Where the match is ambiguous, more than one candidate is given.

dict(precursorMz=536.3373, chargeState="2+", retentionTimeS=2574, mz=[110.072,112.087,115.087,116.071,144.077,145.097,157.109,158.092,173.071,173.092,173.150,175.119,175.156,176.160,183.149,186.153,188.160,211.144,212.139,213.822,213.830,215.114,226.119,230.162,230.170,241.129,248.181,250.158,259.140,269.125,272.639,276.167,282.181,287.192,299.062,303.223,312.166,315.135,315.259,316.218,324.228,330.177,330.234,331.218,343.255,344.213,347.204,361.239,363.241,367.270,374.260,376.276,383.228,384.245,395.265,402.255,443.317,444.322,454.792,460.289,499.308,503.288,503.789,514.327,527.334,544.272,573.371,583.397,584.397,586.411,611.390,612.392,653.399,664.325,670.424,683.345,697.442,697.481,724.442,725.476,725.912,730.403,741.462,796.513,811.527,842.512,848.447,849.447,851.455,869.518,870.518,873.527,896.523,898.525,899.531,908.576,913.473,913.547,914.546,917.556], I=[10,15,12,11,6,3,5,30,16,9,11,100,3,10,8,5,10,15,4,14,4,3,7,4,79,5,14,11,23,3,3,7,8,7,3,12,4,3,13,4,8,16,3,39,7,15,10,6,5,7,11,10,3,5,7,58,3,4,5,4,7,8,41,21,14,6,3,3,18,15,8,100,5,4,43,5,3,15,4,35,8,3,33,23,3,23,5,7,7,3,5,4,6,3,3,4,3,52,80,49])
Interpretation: [TMT6plex]-TAPLIATR
Match confidence: 0.99
Alternative assignments: n/a
Modifications: a TMT 6/10/11-plex tag on the N-terminus; Elemental formula: C45[13C]4H87N12[15N]O13; Calculated monoisotopic mass: 1070.6651 Da; Error: -4.7 ppm; Share of listed intensity explained: 55%; Cleavages seen: 7 of 7; From protein: Alpha-1-syntrophin (SNTA1, F6V2J7); Precursor neutral mass: 1070.660 Da
Labelled peaks: 175.119 -> y1; 276.167 -> y2; 347.204 -> y3; 460.289 -> y4; 573.371 -> y5; 287.192 -> y5 2+; 670.424 -> y6; 741.462 -> y7; 331.218 -> b1; 402.255 -> b2; 499.308 -> b3; 612.392 -> b4; 725.476 -> b5; 796.513 -> b6; 157.109 -> y1-H2O; 158.092 -> y1-NH3; 259.140 -> y2-NH3; 330.177 -> y3-NH3; 653.399 -> y6-NH3; 724.442 -> y7-NH3; 384.245 -> b2-H2O; 303.223 -> a1; 374.260 -> a2; 584.397 -> a4; 697.481 -> a5; 527.334 -> parent-H2O 2+; 145.097 -> int(AT-CO); 173.092 -> int(AT); 183.149 -> int(PL-CO); 211.144 -> int(PL); 282.181 -> int(APL); 324.228 -> int(PLI); 395.265 -> int(APLI); 112.087 -> imm. R-NH3; 230.170 -> whole tag

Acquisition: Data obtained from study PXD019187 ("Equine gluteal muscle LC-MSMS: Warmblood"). The sample originates from Equus caballus. Sample conditions: strain: Warmblood; material: gluteus medius muscle; mixed groups: myofibrillar myopathy and control horses in one TMT10 set; extract: RIPA buffer protein extract, tryptic peptides. Cleavage enzyme: trypsin. The spectra were recorded on Q Exactive HF.